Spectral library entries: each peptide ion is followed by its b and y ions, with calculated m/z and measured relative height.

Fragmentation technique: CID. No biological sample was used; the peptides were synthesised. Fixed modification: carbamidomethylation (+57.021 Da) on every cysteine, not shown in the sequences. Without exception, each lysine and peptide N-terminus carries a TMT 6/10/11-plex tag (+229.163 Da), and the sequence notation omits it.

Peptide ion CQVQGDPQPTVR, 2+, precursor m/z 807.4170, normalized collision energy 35
Ion at 390.201, int. 2 [b1] | Ion at 472.288, int. 2 [y4] | Ion at 518.259, int. 3 [b2] | Ion at 617.328, int. 3 [b3] | Ion at 697.399, int. 100 [y6] | Ion at 745.386, int. 4 [b4] | Ion at 869.448, int. 1 [y8] | Ion at 917.435, int. 90 [b6] | Ion at 997.506, int. 2 [y9] | Ion at 1096.575, int. 1 [y10] |
Ion at 1142.546, int. 3 [b8] | Ion at 1224.633, int. 1 [y11] | Ion at 1439.715, int. 1 [b11]

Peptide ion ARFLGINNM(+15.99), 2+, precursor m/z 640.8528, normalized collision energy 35
Ion at 280.096, int. 7 [y2] | Ion at 301.207, int. 3 [b1] | Ion at 359.234, int. 6 [b4++] | Ion at 387.745, int. 4 [b5++] | Ion at 394.139, int. 8 [y3] | Ion at 444.287, int. 9 [b6++] | Ion at 457.308, int. 6 [b2] | Ion at 501.308, int. 25 [b7++] | Ion at 507.223, int. 4 [y4] | Ion at 558.330, int. 100 [b8++] |
Ion at 564.245, int. 6 [y5] | Ion at 604.377, int. 24 [b3] | Ion at 677.329, int. 4 [y6] | Ion at 717.461, int. 19 [b4] | Ion at 774.482, int. 7 [b5] | Ion at 824.397, int. 5 [y7] | Ion at 887.566, int. 25 [b6] | Ion at 980.498, int. 3 [y8] | Ion at 1001.609, int. 12 [b7] | Ion at 1115.652, int. 7 [b8]

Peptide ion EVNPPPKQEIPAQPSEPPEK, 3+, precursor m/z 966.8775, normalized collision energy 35
Ion at 350.216, int. 2 [y4++] | Ion at 359.213, int. 7 [b1] | Ion at 376.276, int. 7 [y1] | Ion at 458.281, int. 9 [b2] | Ion at 505.318, int. 2 [y2] | Ion at 506.779, int. 1 [y7++] | Ion at 572.324, int. 32 [b3] | Ion at 602.371, int. 7 [y3] | Ion at 610.874, int. 3 [b7++] | Ion at 654.854, int. 4 [y10++] |
Ion at 669.377, int. 6 [b4] | Ion at 674.903, int. 7 [b8++] | Ion at 699.424, int. 72 [y4] | Ion at 739.424, int. 60 [b9++] | Ion at 795.966, int. 100 [b10++] | Ion at 828.466, int. 4 [y5] | Ion at 844.493, int. 4 [b11++] | Ion at 880.011, int. 18 [b12++] | Ion at 915.498, int. 5 [y6] | Ion at 944.041, int. 46 [b13++] |
Ion at 992.567, int. 1 [b14++] | Ion at 1012.551, int. 53 [y7] | Ion at 1018.575, int. 1 [y14++] | Ion at 1036.083, int. 3 [b15++] | Ion at 1067.101, int. 4 [y15++] | Ion at 1100.604, int. 26 [b16++] | Ion at 1115.628, int. 14 [y16++] | Ion at 1140.610, int. 2 [y8] | Ion at 1149.131, int. 2 [b17++] | Ion at 1164.154, int. 63 [y17++] |
Ion at 1211.647, int. 3 [y9] | Ion at 1221.176, int. 15 [y18++] | Ion at 1262.178, int. 7 [b19++] | Ion at 1270.710, int. 9 [y19++] | Ion at 1308.700, int. 50 [y10] | Ion at 1348.799, int. 1 [b8] | Ion at 1421.784, int. 5 [y11] | Ion at 1477.842, int. 4 [b9] | Ion at 1550.826, int. 1 [y12] | Ion at 1590.926, int. 14 [b10] |
Ion at 1759.015, int. 1 [b12] | Ion at 1887.074, int. 2 [b13]

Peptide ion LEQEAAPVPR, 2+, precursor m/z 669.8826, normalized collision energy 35
Ion at 272.172, int. 13 [y2] | Ion at 343.254, int. 24 [b1] | Ion at 371.240, int. 1 [y3] | Ion at 468.293, int. 35 [y4] | Ion at 472.297, int. 51 [b2] | Ion at 539.330, int. 20 [y5] | Ion at 600.355, int. 21 [b3] | Ion at 610.367, int. 100 [y6] | Ion at 729.398, int. 84 [b4] | Ion at 739.410, int. 19 [y7] |
Ion at 800.435, int. 39 [b5] | Ion at 867.468, int. 52 [y8] | Ion at 871.472, int. 88 [b6] | Ion at 968.525, int. 9 [b7] | Ion at 996.511, int. 61 [y9] | Ion at 1067.593, int. 68 [b8] | Ion at 1164.646, int. 8 [b9]

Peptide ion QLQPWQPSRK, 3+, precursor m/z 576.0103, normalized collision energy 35
Ion at 188.642, int. 2 [y1++] | Ion at 358.229, int. 38 [b1] | Ion at 358.734, int. 16 [y4++] | Ion at 376.276, int. 33 [y1] | Ion at 422.764, int. 4 [y5++] | Ion at 471.313, int. 24 [b2] | Ion at 515.803, int. 7 [y6++] | Ion at 532.377, int. 22 [y2] | Ion at 564.330, int. 76 [y7++] | Ion at 599.371, int. 100 [b3] |
Ion at 619.409, int. 16 [y3] | Ion at 628.359, int. 16 [y8++] | Ion at 675.878, int. 18 [b9++] | Ion at 684.901, int. 100 [y9++] | Ion at 696.424, int. 4 [b4] | Ion at 716.462, int. 31 [y4] | Ion at 844.520, int. 4 [y5] | Ion at 882.503, int. 11 [b5] | Ion at 1010.562, int. 13 [b6] | Ion at 1127.652, int. 9 [y7]

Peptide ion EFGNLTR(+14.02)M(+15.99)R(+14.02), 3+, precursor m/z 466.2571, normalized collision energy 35
Ion at 189.135, int. 34 [y1] | Ion at 304.171, int. 7 [y4++] | Ion at 336.170, int. 18 [y2] | Ion at 359.213, int. 40 [b1] | Ion at 360.713, int. 14 [y5++] | Ion at 417.734, int. 6 [y6++] | Ion at 506.281, int. 24 [b2] | Ion at 519.779, int. 59 [y8++] | Ion at 531.301, int. 37 [b7++] | Ion at 563.303, int. 27 [b3] |
Ion at 604.818, int. 96 [b8++] | Ion at 607.334, int. 2 [y4] | Ion at 677.346, int. 100 [b4] | Ion at 720.419, int. 6 [y5] | Ion at 790.430, int. 29 [b5] | Ion at 891.477, int. 6 [b6] | Ion at 1208.630, int. 1 [b8]

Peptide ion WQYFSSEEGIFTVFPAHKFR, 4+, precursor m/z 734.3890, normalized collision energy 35
Ion at 328.870, int. 1 [y6+++] | Ion at 416.250, int. 1 [b1] | Ion at 444.274, int. 1 [y5++] | Ion at 492.801, int. 25 [y6++] | Ion at 493.621, int. 5 [y10+++] | Ion at 531.315, int. 3 [y11+++] | Ion at 544.308, int. 13 [b2] | Ion at 550.322, int. 6 [y12+++] | Ion at 566.335, int. 29 [y7++] | Ion at 593.337, int. 5 [y13+++] |
Ion at 615.869, int. 55 [y8++] | Ion at 636.351, int. 3 [y14+++] | Ion at 665.361, int. 8 [y15+++] | Ion at 666.393, int. 100 [y9++] | Ion at 679.445, int. 3 [y3] | Ion at 694.372, int. 8 [y16+++] | Ion at 707.371, int. 28 [b3] | Ion at 739.927, int. 18 [y10++] | Ion at 796.469, int. 22 [y11++] | Ion at 797.749, int. 6 [y18+++] |
Ion at 816.504, int. 8 [y4] | Ion at 824.980, int. 74 [y12++] | Ion at 840.436, int. 1 [y19+++] | Ion at 854.440, int. 33 [b4] | Ion at 871.790, int. 2 [b18+++] | Ion at 887.541, int. 2 [y5] | Ion at 889.501, int. 30 [y13++] | Ion at 920.812, int. 5 [b19+++] | Ion at 941.472, int. 20 [b5] | Ion at 954.022, int. 11 [y14++] |
Ion at 984.594, int. 14 [y6] | Ion at 997.539, int. 5 [y15++] | Ion at 1028.504, int. 10 [b6] | Ion at 1041.055, int. 8 [y16++] | Ion at 1114.589, int. 1 [y17++] | Ion at 1131.662, int. 3 [y7] | Ion at 1157.547, int. 8 [b7] | Ion at 1286.589, int. 4 [b8] | Ion at 1343.611, int. 20 [b9] | Ion at 1456.695, int. 2 [b10]

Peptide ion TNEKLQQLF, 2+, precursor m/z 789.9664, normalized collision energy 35
Ion at 331.218, int. 1 [b1] | Ion at 445.261, int. 1 [b2] | Ion at 466.284, int. 4 [b4++] | Ion at 522.826, int. 7 [b5++] | Ion at 574.303, int. 5 [b3] | Ion at 586.856, int. 29 [b6++] | Ion at 650.885, int. 100 [b7++] | Ion at 707.427, int. 49 [b8++] | Ion at 931.561, int. 4 [b4] | Ion at 1005.629, int. 6 [y6] |
Ion at 1044.645, int. 5 [b5] | Ion at 1134.672, int. 1 [y7] | Ion at 1172.704, int. 5 [b6] | Ion at 1248.715, int. 3 [y8]